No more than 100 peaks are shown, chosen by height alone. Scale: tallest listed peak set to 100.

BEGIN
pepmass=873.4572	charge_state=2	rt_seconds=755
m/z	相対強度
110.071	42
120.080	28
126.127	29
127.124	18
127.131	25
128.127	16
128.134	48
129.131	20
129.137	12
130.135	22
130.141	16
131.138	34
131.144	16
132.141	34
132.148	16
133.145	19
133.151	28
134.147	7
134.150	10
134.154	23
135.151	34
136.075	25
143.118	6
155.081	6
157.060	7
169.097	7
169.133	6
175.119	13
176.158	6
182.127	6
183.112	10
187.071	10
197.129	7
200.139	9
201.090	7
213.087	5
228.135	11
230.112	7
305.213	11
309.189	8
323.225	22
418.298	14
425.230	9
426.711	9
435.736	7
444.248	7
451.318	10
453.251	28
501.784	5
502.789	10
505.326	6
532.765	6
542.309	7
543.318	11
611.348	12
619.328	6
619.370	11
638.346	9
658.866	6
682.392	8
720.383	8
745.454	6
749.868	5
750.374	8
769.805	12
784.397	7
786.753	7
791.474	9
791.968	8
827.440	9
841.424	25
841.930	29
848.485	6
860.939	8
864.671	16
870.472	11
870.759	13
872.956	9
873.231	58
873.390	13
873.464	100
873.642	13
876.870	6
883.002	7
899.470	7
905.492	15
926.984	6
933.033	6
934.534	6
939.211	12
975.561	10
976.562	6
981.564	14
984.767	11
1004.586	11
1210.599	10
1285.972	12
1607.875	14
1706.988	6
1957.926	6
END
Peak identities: 841.424 = y8+, 418.298 = b1+, 505.326 = b2+, 619.370 = b3+, 848.485 = b5+, 905.492 = b6+, 1004.586 = b7+, 120.080 = immonium F, 305.213 = whole tag, 126.127 = tag reporter, 127.124 = tag reporter, 127.131 = tag reporter, 128.127 = tag reporter, 128.134 = tag reporter, 129.131 = tag reporter, 129.137 = tag reporter, 130.135 = tag reporter, 130.141 = tag reporter, 131.138 = tag reporter, 131.144 = tag reporter, 132.141 = tag reporter, 132.148 = tag reporter, 133.145 = tag reporter, 133.151 = tag reporter, 134.147 = tag reporter, 134.150 = tag reporter, 134.154 = tag reporter, 135.151 = tag reporter
Best candidate: (+304.21)-LSNTQGVVSAFSTM
Estimated confidence: 50%
Neutral mass: 1744.900 Da

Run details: The sample was prepared from Homo sapiens. Experimental condition: run type: fraction series; material: spinal cord tissue; extract: high-pH reversed-phase peptide fraction; fraction: 05. Enzymatic digestion was performed using trypsin. Run on Orbitrap Astral, fragmented with HCD.